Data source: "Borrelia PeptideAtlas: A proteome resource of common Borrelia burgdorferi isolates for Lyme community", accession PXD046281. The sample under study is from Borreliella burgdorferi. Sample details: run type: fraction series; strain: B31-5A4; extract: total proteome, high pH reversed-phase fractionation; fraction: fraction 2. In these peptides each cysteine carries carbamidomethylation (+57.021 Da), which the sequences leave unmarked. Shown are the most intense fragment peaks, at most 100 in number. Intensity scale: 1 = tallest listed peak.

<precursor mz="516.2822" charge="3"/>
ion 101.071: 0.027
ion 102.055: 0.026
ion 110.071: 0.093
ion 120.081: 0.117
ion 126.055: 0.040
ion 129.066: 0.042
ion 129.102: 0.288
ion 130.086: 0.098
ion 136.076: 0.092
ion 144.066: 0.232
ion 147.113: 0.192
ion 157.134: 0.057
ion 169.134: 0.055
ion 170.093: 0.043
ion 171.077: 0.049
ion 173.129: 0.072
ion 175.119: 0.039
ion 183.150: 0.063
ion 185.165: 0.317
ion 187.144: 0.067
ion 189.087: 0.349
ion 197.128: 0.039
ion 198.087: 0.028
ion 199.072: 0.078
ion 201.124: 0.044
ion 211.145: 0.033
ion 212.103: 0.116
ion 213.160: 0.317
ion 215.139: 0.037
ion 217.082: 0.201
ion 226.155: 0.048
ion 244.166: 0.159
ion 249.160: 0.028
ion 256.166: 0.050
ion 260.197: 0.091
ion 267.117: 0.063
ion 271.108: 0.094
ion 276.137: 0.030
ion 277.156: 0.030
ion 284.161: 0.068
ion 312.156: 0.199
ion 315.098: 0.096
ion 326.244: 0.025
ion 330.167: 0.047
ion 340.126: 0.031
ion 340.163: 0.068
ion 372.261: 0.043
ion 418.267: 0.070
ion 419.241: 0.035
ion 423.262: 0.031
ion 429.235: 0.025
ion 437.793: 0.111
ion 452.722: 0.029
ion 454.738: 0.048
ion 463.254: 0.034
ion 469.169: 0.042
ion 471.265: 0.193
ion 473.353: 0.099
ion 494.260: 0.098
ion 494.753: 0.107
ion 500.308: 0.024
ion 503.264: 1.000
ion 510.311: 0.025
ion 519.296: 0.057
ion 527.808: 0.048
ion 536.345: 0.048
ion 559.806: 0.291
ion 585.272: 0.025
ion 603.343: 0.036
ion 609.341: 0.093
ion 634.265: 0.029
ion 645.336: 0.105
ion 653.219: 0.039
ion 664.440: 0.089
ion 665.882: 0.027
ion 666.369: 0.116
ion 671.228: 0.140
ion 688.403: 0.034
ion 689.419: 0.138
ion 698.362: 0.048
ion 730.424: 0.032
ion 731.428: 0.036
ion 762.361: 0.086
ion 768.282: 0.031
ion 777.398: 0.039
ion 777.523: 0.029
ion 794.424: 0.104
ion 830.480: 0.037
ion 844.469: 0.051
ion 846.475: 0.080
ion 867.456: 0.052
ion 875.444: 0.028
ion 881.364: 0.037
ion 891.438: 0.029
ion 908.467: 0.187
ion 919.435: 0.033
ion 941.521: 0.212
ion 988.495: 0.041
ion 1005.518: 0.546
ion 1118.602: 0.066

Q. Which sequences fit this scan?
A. DTIVLPNQFM[Oxidation]KPK - very high

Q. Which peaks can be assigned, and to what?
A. {"imm. Q": 101.071, "imm. F": 120.081, "y1-H2O": 129.102, "y1-NH3": 130.086, "y1": 147.113, "int. LP-CO": 183.150, "int. IV-CO": 185.165, "int. TI-CO": 187.144, "a2": 189.087, "int. TI-H2O": 197.128, "b2-H2O": 199.072, "int. LP": 211.145, "int. PN": 212.103, "int. IV": 213.160, "int. TI": 215.139, "b2": 217.082, "y2-H2O": 226.155, "y2": 244.166, "int. QF": 276.137, "b3-H2O": 312.156, "int. IVL": 326.244, "b3": 330.167, "int. PNQ": 340.163, "y3": 372.261, "b4": 429.235, "y7 2+": 454.738, "y8-CH4SO 2+": 471.265, "y8-NH3 2+": 494.753, "y8 2+": 503.264, "y4": 519.296, "y9-CH4SO 2+": 527.808, "y9 2+": 559.806, "y10 2+": 609.341, "int. PNQFM[Oxidation]": 634.265, "y11 2+": 665.882, "y5": 666.369, "y6-CH4SO": 730.424, "int. PNQFM[Oxidation]K": 762.361, "y6-NH3": 777.398, "y6": 794.424, "y7-CH4SO": 844.469, "y7-NH3": 891.438, "y7": 908.467, "y8-CH4SO": 941.521, "y8-NH3": 988.495, "y8": 1005.518, "y9": 1118.602}

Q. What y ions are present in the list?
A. y1, y2, y3, y4, y5, y6, y7, y8, y9, y10 and y11.